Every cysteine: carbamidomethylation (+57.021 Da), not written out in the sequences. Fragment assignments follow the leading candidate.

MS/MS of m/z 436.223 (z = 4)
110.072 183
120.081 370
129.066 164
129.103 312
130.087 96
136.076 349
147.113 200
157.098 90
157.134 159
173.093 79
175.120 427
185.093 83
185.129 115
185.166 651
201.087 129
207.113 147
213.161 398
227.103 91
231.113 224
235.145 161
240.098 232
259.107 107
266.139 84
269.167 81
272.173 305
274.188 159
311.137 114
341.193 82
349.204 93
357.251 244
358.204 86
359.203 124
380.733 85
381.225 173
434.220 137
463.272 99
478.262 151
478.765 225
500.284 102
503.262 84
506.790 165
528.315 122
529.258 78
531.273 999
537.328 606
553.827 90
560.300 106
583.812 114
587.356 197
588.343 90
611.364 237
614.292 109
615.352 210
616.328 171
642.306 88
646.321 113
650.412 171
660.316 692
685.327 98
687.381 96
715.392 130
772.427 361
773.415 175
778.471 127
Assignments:
175.120  y1 +R
537.328  y4 +PHK
269.167  y4++
650.412  y5 +L
778.471  y6 +Q
463.272  y7++ +F
506.790  y8++ +S
381.225  y6-NH3++
583.812  y10-H2O++
240.098  b2-NH3
311.137  b3-NH3
110.072  immonium H
120.081  immonium F
Likeliest peptide: QQAETGN(deam)SFQLPHKR 0.40; alternatively Q(deam)QAETGNSFQLPHKR 0.35; alternatively QQ(deam)AETGNSFQLPHKR 0.15
Protein match: Insulin-like peptide INSL5 (INSL5, Q9Y5Q6)
Position in protein: 57-71
Protein's organism: Homo sapiens
Neutral mass: 1740.863 Da

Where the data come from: The sample derives from Homo sapiens. Acquired with HCD fragmentation.